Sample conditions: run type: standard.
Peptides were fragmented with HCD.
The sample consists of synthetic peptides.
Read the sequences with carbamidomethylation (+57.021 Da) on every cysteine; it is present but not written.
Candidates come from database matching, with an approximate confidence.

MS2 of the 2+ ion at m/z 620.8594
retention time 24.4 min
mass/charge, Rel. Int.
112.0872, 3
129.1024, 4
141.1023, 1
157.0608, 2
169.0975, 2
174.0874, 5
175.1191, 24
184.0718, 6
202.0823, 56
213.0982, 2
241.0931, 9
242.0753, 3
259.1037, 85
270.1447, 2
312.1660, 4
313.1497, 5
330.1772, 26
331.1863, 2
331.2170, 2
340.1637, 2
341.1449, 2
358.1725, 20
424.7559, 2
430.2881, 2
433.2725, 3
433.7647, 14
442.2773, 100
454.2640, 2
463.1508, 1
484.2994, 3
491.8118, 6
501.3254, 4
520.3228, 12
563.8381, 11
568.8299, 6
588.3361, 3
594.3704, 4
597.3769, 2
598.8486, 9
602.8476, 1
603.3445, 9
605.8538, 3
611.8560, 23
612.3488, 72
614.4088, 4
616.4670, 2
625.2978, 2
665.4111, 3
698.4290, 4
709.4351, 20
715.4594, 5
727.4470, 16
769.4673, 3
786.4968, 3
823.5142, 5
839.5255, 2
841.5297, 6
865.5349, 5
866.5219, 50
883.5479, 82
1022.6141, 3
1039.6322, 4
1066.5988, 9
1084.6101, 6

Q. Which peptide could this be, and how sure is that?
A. NSGVPATLAVRR [very strong, 99%]

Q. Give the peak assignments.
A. 175.12 y1 +R; 331.22 y2 +R; 430.29 y3 +V; 501.33 y4 +A; 614.41 y5 +L; 715.46 y6 +T; 786.50 y7 +A; 883.55 y8 +P; 442.28 y8(2+); 491.81 y9(2+) +V; 1039.63 y10 +G; 520.32 y10(2+); 563.84 y11(2+) +S; 202.08 b2 +NS; 259.10 b3 +G; 358.17 b4 +V; 1066.60 b11; 484.30 y4-NH3; 597.38 y5-NH3; 698.43 y6-NH3; 769.47 y7-NH3; 865.53 y8-H2O; 866.52 y8-NH3; 433.27 y8-H2O(2+); 433.76 y8-NH3(2+); 1022.61 y10-NH3; 184.07 b2-H2O; 241.09 b3-H2O; 242.08 b3-NH3; 340.16 b4-H2O; 341.14 b4-NH3; 174.09 a2; 330.18 a4; 611.86 precursor-H2O(2+); 612.35 precursor-NH3(2+); 141.10 int PA-CO; 169.10 int PA; 270.14 int PAT; 454.26 int PATLA; 112.09 immonium R-NH3

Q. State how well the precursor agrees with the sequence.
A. Compared with the calculated m/z (620.8597), the error amounts to -0.4 ppm.